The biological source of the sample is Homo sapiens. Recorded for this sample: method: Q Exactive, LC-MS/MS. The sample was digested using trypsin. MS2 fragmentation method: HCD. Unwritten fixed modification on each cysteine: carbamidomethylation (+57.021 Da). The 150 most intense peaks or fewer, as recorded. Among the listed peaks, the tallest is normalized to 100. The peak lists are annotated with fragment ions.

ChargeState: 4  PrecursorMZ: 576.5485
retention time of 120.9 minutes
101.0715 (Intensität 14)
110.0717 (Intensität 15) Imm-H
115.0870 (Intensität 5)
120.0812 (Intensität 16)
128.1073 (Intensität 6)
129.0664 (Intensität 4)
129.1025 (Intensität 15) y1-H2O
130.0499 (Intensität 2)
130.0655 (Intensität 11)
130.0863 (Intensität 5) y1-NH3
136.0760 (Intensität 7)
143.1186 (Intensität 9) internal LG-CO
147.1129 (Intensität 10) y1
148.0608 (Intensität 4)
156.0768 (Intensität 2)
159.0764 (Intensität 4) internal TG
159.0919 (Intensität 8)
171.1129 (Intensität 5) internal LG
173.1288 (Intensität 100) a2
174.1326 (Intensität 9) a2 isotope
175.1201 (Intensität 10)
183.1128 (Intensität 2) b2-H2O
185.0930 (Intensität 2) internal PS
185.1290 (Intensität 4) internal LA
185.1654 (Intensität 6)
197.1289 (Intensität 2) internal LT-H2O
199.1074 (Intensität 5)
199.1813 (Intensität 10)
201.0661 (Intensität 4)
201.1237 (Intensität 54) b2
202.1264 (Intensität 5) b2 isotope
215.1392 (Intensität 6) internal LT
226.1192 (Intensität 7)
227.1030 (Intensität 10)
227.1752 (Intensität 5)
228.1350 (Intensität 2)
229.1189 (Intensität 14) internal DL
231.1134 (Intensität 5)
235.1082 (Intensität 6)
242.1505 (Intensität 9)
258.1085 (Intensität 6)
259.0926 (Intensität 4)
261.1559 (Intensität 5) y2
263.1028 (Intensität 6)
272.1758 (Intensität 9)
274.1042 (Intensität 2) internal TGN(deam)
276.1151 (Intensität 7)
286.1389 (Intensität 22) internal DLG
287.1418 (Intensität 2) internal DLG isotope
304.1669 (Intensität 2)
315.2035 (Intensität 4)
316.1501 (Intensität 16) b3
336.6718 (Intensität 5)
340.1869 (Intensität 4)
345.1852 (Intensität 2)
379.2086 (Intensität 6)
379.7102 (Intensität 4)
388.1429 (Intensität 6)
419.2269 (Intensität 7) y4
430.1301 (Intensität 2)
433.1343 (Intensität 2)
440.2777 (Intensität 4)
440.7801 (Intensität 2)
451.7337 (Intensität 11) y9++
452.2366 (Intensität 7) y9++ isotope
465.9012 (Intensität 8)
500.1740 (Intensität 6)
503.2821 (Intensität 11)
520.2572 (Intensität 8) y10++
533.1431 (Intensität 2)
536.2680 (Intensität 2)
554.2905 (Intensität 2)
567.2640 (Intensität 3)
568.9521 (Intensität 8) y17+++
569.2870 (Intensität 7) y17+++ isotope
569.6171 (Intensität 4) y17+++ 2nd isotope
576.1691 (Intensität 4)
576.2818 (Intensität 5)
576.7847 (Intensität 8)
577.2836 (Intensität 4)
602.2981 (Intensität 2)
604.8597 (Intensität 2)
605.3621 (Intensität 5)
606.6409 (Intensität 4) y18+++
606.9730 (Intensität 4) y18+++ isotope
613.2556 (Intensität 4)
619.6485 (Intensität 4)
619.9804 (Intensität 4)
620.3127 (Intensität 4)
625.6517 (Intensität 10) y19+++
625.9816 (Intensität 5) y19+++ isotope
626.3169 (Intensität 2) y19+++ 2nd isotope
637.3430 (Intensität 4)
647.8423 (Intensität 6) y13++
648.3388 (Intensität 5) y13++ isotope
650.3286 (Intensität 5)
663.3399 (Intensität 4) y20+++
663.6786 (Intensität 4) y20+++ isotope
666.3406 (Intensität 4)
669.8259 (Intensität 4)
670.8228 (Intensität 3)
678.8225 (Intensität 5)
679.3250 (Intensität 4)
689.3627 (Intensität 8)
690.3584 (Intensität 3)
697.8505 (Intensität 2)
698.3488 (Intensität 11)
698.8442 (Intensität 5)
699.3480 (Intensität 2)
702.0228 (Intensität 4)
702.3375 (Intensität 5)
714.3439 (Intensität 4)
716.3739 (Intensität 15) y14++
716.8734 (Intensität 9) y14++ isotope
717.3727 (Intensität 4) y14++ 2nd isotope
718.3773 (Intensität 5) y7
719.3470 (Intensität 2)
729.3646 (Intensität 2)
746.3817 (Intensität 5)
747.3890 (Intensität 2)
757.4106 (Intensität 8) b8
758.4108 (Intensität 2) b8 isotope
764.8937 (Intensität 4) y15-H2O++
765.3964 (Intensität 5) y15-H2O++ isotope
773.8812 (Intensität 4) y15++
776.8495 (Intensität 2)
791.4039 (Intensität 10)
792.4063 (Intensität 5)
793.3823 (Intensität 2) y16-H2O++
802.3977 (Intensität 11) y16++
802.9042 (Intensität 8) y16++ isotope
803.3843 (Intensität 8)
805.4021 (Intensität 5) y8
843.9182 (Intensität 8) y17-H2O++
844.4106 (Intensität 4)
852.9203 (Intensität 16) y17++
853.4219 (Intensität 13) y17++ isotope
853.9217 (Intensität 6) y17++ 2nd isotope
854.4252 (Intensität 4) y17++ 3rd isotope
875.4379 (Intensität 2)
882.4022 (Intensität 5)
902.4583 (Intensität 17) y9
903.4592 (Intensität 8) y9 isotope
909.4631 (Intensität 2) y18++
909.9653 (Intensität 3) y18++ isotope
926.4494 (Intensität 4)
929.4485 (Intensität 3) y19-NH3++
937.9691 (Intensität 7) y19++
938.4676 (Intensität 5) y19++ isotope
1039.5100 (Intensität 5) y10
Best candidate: TVDLGLTGN(deam)HGVVHPSLADSANK
Probability correct: 99%
Elemental formula: C98H159N29O35
Precursor mass error: +4.1 ppm
Intensity explained: 57%
Backbone bonds with an ion: 16 of 22
Protein match: Complex I assembly factor ACAD9, mitochondrial (ACAD9, Q9H845)
Species: Homo sapiens
Measured neutral mass: 2302.165 Da
Order not shown by the fragments: T1-V2, G11-V13, L17-D19, S20-A21